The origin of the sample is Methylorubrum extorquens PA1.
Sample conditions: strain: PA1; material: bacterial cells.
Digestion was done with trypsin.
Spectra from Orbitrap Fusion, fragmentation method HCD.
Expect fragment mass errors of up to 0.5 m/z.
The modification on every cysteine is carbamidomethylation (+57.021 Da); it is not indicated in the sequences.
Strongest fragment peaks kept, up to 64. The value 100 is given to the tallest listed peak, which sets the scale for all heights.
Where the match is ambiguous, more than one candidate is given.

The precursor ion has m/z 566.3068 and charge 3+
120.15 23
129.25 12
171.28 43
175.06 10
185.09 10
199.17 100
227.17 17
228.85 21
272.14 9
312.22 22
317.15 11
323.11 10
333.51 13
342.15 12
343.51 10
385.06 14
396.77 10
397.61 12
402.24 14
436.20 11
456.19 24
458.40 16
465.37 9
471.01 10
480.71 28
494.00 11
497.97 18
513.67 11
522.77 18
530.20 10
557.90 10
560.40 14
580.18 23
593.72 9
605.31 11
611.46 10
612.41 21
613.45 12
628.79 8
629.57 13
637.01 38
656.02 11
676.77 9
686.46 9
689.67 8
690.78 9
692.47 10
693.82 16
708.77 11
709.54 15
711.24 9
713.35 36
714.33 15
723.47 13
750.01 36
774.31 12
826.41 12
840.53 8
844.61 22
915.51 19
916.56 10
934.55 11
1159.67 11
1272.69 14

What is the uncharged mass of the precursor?
(m/z − 1.00728) × 3 = 1695.899 Da.

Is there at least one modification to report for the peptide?
Negative.

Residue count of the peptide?
Peptide length = 16 residues.

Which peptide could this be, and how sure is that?
VVLILDEAMTGVHGSR (confidence 0.99)

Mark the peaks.
y1 at 175.06; y4 at 456.19; y4^2 at 228.85; y6 at 612.41; y7 at 713.35; y8 at 844.61; y9 at 915.51; y9^2 at 458.40; y10^2 at 522.77; y11 at 1159.67; y11^2 at 580.18; y12 at 1272.69; y12^2 at 637.01; y13^2 at 693.82; y14^2 at 750.01; b2 at 199.17; b3 at 312.22; b14-H2O^2 at 709.54; a2 at 171.28; p-H2O^3 at 560.40; y7 iso1 at 714.33; y9 iso1 at 916.56